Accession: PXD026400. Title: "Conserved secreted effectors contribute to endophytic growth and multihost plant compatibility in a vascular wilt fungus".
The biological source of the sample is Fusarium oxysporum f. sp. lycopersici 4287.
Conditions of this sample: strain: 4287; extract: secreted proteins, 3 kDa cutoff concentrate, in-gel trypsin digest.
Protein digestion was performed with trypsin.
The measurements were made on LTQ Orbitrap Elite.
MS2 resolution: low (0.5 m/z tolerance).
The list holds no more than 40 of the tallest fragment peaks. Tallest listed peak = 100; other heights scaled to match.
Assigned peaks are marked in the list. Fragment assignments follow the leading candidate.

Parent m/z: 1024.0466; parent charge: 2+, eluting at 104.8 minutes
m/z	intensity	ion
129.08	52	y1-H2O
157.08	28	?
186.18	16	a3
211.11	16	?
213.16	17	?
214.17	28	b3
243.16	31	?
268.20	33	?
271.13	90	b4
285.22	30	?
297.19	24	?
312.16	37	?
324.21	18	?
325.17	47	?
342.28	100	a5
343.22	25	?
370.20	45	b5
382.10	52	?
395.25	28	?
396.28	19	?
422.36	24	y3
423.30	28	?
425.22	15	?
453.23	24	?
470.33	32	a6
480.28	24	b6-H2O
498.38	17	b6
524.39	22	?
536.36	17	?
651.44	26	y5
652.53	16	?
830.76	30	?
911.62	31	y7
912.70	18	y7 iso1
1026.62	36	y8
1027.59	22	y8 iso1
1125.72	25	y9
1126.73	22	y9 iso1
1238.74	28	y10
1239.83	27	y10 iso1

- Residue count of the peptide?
  Residues: 19.

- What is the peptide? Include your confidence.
  GGVGVQPDVLVDFINDFKK
ID confidence: 99%

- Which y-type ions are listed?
  y3, y5, y7, y8, y9 and y10.

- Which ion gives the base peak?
  That's a5 at m/z 342.28, in other words the first 5 residues (GGVGV), charge 1+, minus CO.